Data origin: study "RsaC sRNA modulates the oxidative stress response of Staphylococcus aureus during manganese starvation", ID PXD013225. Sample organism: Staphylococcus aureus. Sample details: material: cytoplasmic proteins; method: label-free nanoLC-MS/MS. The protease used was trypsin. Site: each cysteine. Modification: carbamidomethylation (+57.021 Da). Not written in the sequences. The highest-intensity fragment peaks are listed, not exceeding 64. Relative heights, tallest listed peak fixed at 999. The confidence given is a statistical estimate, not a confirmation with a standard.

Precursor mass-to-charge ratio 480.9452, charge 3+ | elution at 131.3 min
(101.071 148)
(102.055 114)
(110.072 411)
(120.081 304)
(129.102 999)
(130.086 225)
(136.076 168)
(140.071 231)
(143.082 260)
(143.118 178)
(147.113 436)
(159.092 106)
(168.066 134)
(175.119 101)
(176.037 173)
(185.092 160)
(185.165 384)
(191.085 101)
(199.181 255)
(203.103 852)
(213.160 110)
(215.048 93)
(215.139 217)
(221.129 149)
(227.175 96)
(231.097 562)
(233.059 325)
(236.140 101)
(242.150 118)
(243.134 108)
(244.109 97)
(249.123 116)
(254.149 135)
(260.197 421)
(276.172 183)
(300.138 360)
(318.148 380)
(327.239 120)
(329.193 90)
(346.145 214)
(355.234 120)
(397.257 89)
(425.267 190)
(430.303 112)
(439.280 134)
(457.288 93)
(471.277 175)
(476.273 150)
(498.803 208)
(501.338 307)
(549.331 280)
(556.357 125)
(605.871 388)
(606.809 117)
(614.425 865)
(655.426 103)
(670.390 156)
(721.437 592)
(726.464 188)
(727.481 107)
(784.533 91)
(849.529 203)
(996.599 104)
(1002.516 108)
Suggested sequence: TEITFKGGPIHLK - 99%
Mods: none
Elemental formula: C67H109N17O18
Calculated monoisotopic mass: 1439.8136 Da
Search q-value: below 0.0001
Organism: Staphylococcus aureus
Neutral mass: 1439.814 Da
Order taken from the database: G7-I10
Fragment annotation:
  102.055 immonium E
  110.072 immonium H
  120.081 immonium F
  129.102 y1-H2O
  130.086 y1-NH3
  147.113 y1
  203.103 a2
  231.097 b2
  260.197 y2
  397.257 y3
  425.267 y8++
  498.803 y9++
  549.331 y10++
  605.871 y11++
  670.390 y12++
  721.437 y7
  849.529 y8
  996.599 y9